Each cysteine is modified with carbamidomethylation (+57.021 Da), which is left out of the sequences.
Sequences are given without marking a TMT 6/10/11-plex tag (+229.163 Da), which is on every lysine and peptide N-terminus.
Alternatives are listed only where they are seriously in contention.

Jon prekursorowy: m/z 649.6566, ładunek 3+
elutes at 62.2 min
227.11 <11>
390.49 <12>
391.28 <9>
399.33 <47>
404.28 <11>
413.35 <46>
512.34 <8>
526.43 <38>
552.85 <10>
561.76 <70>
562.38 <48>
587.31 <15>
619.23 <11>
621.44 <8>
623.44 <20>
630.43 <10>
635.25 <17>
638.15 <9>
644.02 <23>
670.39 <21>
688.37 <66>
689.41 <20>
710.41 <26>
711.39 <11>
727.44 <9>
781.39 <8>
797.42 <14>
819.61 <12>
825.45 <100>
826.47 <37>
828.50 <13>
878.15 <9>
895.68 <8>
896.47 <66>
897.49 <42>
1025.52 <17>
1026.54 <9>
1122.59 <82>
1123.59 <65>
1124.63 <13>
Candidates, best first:
- ENNTHPEWSFTTVR [very strong, 99%]
Modifications: only the fixed ones
Monoisotopic mass: 1945.9485 Da
Error: -0.3 ppm
Intensity explained: 80%
Bonds covered: 7 of 13
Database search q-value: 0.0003
From protein: Serine/threonine-protein kinase 26 (STK26, Q9P289)
Precursor neutral mass: 1945.948 Da
Order not fixed by the main ion series: E1-N3, F10-R14
Matched peaks:
| m/z | ion |
|---|---|
| 825.45 | b5 |
| 1122.59 | y9 |
| 561.76 | y9++ |
| 688.37 | b4 |
| 896.47 | y7 |
| 1123.59 | y9 isotope |
| 413.35 | b5++ |
| 897.49 | y7 isotope |
| 526.43 | b7++ |
| 826.47 | b5 isotope |
| 710.41 | y6 |
| 644.02 | prec-H2O+++ |
| 670.39 | b4-H2O |
| 689.41 | b4 isotope |
| 623.44 | y5 |
| 1025.52 | y8 |
| 587.31 | b3 |
| 797.42 | a5 |
| 828.50 | b12-H2O++ |
| 711.39 | y6 isotope |
| 619.23 | b8++ |
| 630.43 | y10++ |
| 552.85 | y9-H2O++ |
| 727.44 | b10-H2O++ |
| 1026.54 | y8 isotope |
| 878.15 | b13-H2O++ |
| 621.44 | y10-H2O++ |

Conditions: The sample derives from Homo sapiens. Conditions of this sample: fraction: 17. Protease used: trypsin. MS/MS on Orbitrap Fusion Lumos, fragmentation by CID. Fragment tolerance: 0.5 m/z.